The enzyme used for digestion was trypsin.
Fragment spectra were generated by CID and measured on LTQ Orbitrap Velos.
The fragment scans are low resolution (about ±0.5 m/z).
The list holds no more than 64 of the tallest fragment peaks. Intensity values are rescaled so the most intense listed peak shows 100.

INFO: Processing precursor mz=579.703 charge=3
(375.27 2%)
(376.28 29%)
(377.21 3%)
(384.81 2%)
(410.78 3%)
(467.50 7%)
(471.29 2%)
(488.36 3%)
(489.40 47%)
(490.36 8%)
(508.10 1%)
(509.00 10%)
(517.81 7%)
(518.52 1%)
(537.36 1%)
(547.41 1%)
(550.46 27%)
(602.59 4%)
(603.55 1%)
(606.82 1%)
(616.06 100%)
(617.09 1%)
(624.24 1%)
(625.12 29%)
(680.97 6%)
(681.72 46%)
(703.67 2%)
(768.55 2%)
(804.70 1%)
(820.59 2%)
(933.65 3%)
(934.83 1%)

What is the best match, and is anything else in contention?
1. (tmt)-SIATFAITTLLK(tmt) (99%)

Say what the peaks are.
376.28 y1; 489.40 y2; 703.67 y4; 820.59 b6; 410.78 b6++; 933.65 b7; 467.50 b7++; 517.81 b8++; 625.12 b10++; 681.72 b11++; 509.00 b8-H2O++; 616.06 b10-H2O++; 377.21 y1 13C; 490.36 y2 13C; 934.83 b7 13C

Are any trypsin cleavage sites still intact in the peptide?
No missed cleavages.